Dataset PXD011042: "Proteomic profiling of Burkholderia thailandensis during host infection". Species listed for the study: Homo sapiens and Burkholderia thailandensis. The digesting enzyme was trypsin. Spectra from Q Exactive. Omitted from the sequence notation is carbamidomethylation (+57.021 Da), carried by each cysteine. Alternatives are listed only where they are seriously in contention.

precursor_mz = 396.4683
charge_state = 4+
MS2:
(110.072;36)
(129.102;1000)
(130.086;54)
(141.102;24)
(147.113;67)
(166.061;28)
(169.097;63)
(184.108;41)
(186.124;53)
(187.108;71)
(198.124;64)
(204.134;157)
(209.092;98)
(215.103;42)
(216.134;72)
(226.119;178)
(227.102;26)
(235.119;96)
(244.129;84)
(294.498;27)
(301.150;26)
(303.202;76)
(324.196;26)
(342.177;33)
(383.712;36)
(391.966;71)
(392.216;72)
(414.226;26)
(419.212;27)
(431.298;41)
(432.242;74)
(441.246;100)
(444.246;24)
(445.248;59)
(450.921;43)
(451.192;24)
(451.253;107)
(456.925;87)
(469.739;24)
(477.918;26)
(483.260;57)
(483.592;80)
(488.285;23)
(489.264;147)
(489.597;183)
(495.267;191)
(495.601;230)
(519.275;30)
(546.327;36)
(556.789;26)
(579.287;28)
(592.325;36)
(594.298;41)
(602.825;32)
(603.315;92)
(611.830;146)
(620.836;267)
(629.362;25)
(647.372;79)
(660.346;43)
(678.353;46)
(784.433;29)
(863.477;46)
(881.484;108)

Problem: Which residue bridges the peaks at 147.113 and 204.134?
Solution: For a gap of 57.021, the match is glycine (G), with residue mass 57.021.

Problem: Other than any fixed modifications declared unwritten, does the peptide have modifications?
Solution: Modifications to report: none.

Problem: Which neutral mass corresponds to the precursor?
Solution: The neutral mass is 1581.844 Da, from (m/z − 1.00728) × 4.

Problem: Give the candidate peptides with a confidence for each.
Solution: VDKGSSKPHTDKVGK - 0.99

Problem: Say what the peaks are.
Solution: 147.11 y1, 204.13 y2, 303.20 y3, 431.30 y4, 546.33 y5, 647.37 y6, 784.43 y7, 881.48 y8, 441.25 y8++, 294.50 y8+++, 592.33 y11++, 620.84 y12++, 414.23 y12+++, 456.93 y13+++, 495.27 y14+++, 215.10 b2, 244.13 b5++, 519.28 b10++, 129.10 y1-H2O, 130.09 y1-NH3, 186.12 y2-H2O, 629.36 y6-H2O, 383.71 y7-H2O++, 863.48 y8-H2O, 432.24 y8-H2O++, 611.83 y12-H2O++, 187.11 a2, 391.97 precursor-H2O++++, 392.22 precursor-NH3++++, 198.12 internal-SK-H2O, 216.13 internal-SK, 235.12 internal-PH, 301.15 internal-DKG, 444.25 internal-TDKV, 451.19 internal-PHTD, 579.29 internal-PHTDK, 678.35 internal-PHTDKV, 110.07 immonium H, 495.60 y14+++ M+1

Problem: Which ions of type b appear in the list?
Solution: b2, b5 and b10.